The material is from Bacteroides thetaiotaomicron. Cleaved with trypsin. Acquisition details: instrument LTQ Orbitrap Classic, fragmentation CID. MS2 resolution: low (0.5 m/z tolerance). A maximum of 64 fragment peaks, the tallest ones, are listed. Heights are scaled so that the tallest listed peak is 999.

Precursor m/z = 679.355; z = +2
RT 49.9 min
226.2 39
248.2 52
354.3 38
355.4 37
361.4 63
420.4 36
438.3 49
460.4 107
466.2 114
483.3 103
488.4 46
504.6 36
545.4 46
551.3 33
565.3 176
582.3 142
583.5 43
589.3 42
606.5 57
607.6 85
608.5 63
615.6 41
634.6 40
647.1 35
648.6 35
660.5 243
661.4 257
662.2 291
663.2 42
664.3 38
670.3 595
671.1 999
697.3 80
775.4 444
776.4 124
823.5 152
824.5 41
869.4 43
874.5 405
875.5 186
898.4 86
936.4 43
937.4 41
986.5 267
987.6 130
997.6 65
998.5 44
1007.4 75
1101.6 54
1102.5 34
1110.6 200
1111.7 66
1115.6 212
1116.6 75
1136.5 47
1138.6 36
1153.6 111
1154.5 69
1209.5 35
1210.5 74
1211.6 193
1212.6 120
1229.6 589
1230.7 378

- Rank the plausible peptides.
  KNEYFSEVLTK
Probability correct: 0.99
Close rivals: nothing close

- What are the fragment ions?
  226.2 (b2-NH3), 248.2 (y2), 354.3 (b3-H2O), 361.4 (y3), 460.4 (y4), 589.3 (y5), 670.3 (precursor-H2O(2+)), 823.5 (y7), 824.5 (y7 isotope), 898.4 (b7), 986.5 (y8), 987.6 (y8 isotope), 997.6 (b8), 998.5 (b8 isotope), 1110.6 (b9), 1111.7 (b9 isotope), 1115.6 (y9), 1116.6 (y9 isotope), 1211.6 (b10), 1212.6 (b10 isotope), 1229.6 (y10), 1230.7 (y10 isotope)

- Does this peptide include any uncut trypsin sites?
  Yes, 1; the enzyme did not cut after K1.

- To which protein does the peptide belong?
  DUF4747 family protein (PO127_11325, A0AAP3SE77), residues 37 to 47.